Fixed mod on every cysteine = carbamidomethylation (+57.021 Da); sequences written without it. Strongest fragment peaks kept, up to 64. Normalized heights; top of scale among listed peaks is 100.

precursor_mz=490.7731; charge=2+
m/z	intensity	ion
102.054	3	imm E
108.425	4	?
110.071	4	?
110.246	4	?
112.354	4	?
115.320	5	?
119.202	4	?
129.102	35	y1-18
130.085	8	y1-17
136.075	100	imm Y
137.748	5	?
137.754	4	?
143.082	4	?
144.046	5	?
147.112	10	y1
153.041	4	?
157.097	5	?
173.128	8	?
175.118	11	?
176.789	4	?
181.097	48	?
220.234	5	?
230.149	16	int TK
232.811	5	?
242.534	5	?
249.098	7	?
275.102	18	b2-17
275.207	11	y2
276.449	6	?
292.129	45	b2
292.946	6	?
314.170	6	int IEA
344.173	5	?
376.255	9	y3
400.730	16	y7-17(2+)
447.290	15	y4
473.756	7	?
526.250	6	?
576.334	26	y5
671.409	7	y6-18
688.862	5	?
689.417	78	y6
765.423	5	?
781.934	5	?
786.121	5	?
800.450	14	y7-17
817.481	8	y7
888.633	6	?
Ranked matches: {"YQIEATKK": 0.99}
PTMs: none
Theoretical neutral mass: 979.5338 Da
Explained intensity: 68%
Bond coverage: 7 of 7
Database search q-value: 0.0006
From protein: Signal transduction histidine kinase, LytS (Fjoh_1835, A5FIV8)
Precursor neutral mass: 979.532 Da

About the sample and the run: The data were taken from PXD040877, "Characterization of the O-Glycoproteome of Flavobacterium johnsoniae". The sample analysed here came from Flavobacterium johnsoniae UW101. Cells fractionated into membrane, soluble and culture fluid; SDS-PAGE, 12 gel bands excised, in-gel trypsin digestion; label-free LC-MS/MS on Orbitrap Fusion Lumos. The sample: strain: UW101; extract: SDS-PAGE gel bands, trypsin digest. Digested with trypsin. The mass spectrometer was Orbitrap Fusion Lumos.